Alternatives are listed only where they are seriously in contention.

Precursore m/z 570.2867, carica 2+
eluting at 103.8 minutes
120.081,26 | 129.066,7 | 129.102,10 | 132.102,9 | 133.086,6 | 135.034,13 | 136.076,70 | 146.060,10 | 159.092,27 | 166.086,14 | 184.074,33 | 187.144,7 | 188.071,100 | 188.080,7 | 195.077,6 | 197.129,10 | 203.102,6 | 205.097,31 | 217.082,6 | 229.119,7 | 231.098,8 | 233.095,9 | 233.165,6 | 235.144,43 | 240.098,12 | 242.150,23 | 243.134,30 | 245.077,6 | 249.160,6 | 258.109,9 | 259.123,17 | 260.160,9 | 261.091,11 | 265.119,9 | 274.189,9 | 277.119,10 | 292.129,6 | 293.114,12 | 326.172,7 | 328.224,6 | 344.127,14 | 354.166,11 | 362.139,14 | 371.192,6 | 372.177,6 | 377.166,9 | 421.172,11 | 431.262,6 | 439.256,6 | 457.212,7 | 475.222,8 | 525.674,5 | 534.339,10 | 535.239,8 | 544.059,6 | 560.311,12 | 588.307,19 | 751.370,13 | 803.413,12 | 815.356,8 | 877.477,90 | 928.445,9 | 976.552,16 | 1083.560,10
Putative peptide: METLLYEQL - 99%
Calculated mass: 1138.5580 Da
Matched intensity: 29%
Cleavages seen: 7 of 8
Protein's organism: Homo sapiens
Observed mass: 1138.559 Da
Annotation: 132.102 [y1]; 260.160 [y2]; 261.091 [b2]; 362.139 [b3]; 475.222 [b4]; 588.307 [b5]; 751.370 [b6]; 242.150 [y2-H2O]; 243.134 [y2-NH3]; 371.192 [y3-H2O]; 372.177 [y3-NH3]; 535.239 [y4-NH3]; 344.127 [b3-H2O]; 457.212 [b4-H2O]; 233.095 [a2]; 560.311 [a5]; 328.224 [internal TLL]; 421.172 [internal YEQ]; 136.076 [Y immonium]

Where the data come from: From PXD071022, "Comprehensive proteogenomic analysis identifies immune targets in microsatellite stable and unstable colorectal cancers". Species: Homo sapiens. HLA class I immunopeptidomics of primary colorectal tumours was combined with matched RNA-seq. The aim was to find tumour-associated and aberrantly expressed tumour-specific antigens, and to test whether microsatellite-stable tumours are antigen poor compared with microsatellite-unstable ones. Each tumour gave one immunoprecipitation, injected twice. Recorded for this sample: material: primary tumor tissue (large intestine); clinical group: colorectal adenocarcinoma; extract: HLA class I peptides (W6/32 immunoprecipitation). No protease was added before measurement. MS used: Orbitrap Ascend.